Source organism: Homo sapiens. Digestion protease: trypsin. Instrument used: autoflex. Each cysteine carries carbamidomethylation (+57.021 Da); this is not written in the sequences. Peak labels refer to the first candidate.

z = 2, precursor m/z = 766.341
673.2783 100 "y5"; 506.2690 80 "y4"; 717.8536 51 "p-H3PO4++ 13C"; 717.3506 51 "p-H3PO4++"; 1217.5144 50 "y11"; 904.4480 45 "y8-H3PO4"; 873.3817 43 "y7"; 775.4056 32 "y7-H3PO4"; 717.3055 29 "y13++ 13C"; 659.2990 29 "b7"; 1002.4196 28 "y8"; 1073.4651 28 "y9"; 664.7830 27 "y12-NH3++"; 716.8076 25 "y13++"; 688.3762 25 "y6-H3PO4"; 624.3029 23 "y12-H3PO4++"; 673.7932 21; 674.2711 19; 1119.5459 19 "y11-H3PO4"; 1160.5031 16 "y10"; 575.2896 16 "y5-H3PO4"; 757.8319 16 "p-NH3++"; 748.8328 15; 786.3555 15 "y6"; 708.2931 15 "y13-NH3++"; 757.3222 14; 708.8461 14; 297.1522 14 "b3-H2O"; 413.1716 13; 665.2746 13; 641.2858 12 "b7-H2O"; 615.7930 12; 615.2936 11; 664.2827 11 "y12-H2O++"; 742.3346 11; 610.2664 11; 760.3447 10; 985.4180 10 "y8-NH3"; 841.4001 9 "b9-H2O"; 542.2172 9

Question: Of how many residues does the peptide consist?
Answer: Number of residues: 14.

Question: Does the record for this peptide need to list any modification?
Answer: Yes, the peptide carries phosphorylation on S10.

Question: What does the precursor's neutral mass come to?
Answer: With 1.00728 as the proton mass, (m/z − 1.00728) × 2 = 1530.667 Da.

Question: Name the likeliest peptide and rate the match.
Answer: VSQGSAESLS(ph)PSFR
Posterior probability: 95%

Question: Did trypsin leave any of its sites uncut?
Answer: The peptide contains none.

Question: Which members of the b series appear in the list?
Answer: b7.